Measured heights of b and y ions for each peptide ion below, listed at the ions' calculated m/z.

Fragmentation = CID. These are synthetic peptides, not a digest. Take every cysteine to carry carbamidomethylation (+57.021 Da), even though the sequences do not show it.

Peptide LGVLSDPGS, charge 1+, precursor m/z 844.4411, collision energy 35
260.1241(6) [y3] / 270.1812(5) [b3] / 375.1510(6) [y4] / 383.2653(6) [b4] / 462.1831(3) [y5] / 470.2973(3) [b5] / 575.2672(7) [y6] / 585.3243(100) [b6]
674.3356(4) [y7] / 682.3770(3) [b7] / 731.3570(2) [y8] / 739.3985(19) [b8]

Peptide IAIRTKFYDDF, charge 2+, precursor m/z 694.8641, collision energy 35
281.1132(5) [y2] / 298.2125(2) [b3] / 342.2318(2) [b6²⁺] / 396.1401(3) [y3] / 415.7660(8) [b7²⁺] / 417.6871(3) [y6²⁺] / 454.3136(11) [b4] / 468.2109(2) [y7²⁺]
497.2976(13) [b8²⁺] / 546.2615(9) [y8²⁺] / 554.8111(33) [b9²⁺] / 555.3613(34) [b5] / 559.2035(12) [y4] / 602.8035(31) [y9²⁺] / 612.3246(100) [b10²⁺] / 638.3220(24) [y10²⁺]
683.4563(31) [b6] / 706.2719(4) [y5] / 830.5247(26) [b7] / 834.3668(7) [y6] / 935.4146(5) [y7] / 993.5880(15) [b8] / 1091.5156(5) [y8] / 1108.6150(3) [b9]
1204.5997(21) [y9]

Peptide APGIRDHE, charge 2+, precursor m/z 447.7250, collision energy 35
148.0604(5) [y1] / 169.0972(4) [b2] / 226.1186(6) [b3] / 285.1194(10) [y2] / 339.2027(9) [b4] / 363.6801(23) [y6²⁺] / 374.1985(61) [b7²⁺] / 400.1463(4) [y3]
412.2065(100) [y7²⁺] / 495.3038(3) [b5] / 556.2474(11) [y4] / 610.3307(6) [b6] / 669.3315(4) [y5] / 726.3529(31) [y6] / 747.3896(16) [b7] / 823.4057(2) [y7]

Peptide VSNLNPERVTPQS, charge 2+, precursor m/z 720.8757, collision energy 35
301.1506(2) [b3] / 331.1612(48) [y3] / 414.2347(7) [b4] / 432.2089(13) [y4] / 457.2405(1) [y8²⁺] / 505.2749(2) [b9²⁺] / 528.2776(12) [b5] / 531.2773(3) [y5]
555.7988(3) [b10²⁺] / 570.8040(4) [y10²⁺] / 604.3251(5) [b11²⁺] / 625.3304(2) [b6] / 627.8255(4) [y11²⁺] / 668.3544(28) [b12²⁺] / 687.3784(4) [y6] / 816.4210(1) [y7]
910.4741(6) [b8] / 913.4738(39) [y8] / 1009.5425(20) [b9] / 1027.5167(14) [y9] / 1110.5902(100) [b10] / 1140.6007(2) [y10]

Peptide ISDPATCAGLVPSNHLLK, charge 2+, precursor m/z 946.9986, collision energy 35
373.2809(2) [y3] / 510.3398(2) [y4] / 585.2878(3) [b6] / 654.8583(1) [y12²⁺] / 705.3821(10) [y13²⁺] / 711.4148(2) [y6] / 740.9007(1) [y14²⁺] / 745.3185(6) [b7]
760.8618(2) [b15²⁺] / 789.4271(57) [y15²⁺] / 808.4676(100) [y7] / 816.3557(10) [b8] / 817.4037(5) [b16²⁺] / 846.9406(11) [y16²⁺] / 873.3771(20) [b9] / 890.4565(6) [y17²⁺]
907.5359(26) [y8] / 986.4612(11) [b10] / 1020.6201(5) [y9] / 1077.6415(14) [y10] / 1085.5295(42) [b11] / 1148.6786(12) [y11] / 1308.7092(9) [y12] / 1409.7570(4) [y13]
1480.7941(1) [y14] / 1520.7162(1) [b15] / 1633.8003(1) [b16]

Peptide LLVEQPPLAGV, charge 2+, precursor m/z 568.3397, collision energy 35
175.1077(2) [y2] / 227.1754(2) [b2] / 246.1448(3) [y3] / 326.2438(3) [b3] / 455.2864(9) [b4] / 456.2816(3) [y5] / 553.3344(100) [y6] / 583.3450(64) [b5]
680.3978(2) [b6] / 681.3930(5) [y7] / 810.4356(2) [y8] / 890.5346(9) [b8] / 909.5040(2) [y9] / 961.5717(9) [b9] / 1018.5931(2) [b10]

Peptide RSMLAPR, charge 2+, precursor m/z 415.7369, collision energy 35
175.1190(62) [y1] / 244.1404(5) [b2] / 272.1717(10) [y2] / 280.1547(3) [b5²⁺] / 294.1703(4) [y5²⁺] / 328.6811(8) [b6²⁺] / 337.6863(100) [y6²⁺] / 343.2088(13) [y3]
375.1809(11) [b3] / 456.2929(13) [y4] / 488.2650(15) [b4] / 559.3021(66) [b5] / 587.3334(22) [y5] / 656.3549(19) [b6] / 674.3654(52) [y6]

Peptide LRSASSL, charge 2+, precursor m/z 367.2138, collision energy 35
132.1019(28) [y1] / 214.6344(2) [b4²⁺] / 219.1339(23) [y2] / 270.1924(14) [b2] / 301.6665(11) [b6²⁺] / 306.1660(15) [y3] / 310.6718(4) [y6²⁺] / 357.2245(2) [b3]
428.2616(29) [b4] / 464.2351(15) [y5] / 515.2936(39) [b5] / 602.3256(100) [b6] / 620.3362(4) [y6]

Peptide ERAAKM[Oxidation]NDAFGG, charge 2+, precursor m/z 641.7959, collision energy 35
280.1292(10) [y3] / 286.1510(14) [b2] / 351.1663(10) [y4] / 357.1881(10) [b3] / 409.2029(14) [b7²⁺] / 428.2252(41) [b4] / 466.7164(38) [b8²⁺] / 499.2240(10) [y10²⁺]
502.2349(45) [b9²⁺] / 556.3202(45) [b5] / 575.7691(62) [b10²⁺] / 577.2746(100) [y11²⁺] / 580.2361(17) [y6] / 604.2798(24) [b11²⁺] / 703.3556(24) [b6] / 727.2715(14) [y7]
817.3985(14) [b7] / 855.3665(14) [y8] / 932.4254(38) [b8] / 997.4407(10) [y10] / 1003.4626(28) [b9]

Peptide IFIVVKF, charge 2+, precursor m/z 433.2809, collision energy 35
166.0863(14) [y1] / 261.1598(46) [b2] / 294.1812(4) [y2] / 303.2047(2) [y5²⁺] / 350.7415(13) [b6²⁺] / 374.2438(10) [b3] / 376.7389(2) [y6²⁺] / 393.2496(9) [y3]
473.3122(7) [b4] / 492.3181(24) [y4] / 572.3807(18) [b5] / 605.4021(100) [y5] / 700.4756(21) [b6] / 752.4705(7) [y6]

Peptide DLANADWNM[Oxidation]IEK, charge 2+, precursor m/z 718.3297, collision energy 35
229.1183(8) [b2] / 276.1554(8) [y2] / 300.1554(17) [b3] / 389.2395(12) [y3] / 414.1983(14) [b4] / 418.7022(2) [y6²⁺] / 476.2157(10) [y7²⁺] / 485.2354(46) [b5]
511.7342(5) [y8²⁺] / 536.2748(15) [y4] / 568.7557(19) [y9²⁺] / 600.2624(15) [b6] / 604.2742(92) [y10²⁺] / 650.3178(59) [y5] / 660.8163(56) [y11²⁺] / 786.3417(20) [b7]
836.3971(42) [y6] / 900.3846(8) [b8] / 951.4241(100) [y7] / 1022.4612(53) [y8] / 1047.4200(10) [b9] / 1136.5040(47) [y9] / 1160.5040(15) [b10] / 1207.5413(15) [y10]
1289.5466(27) [b11]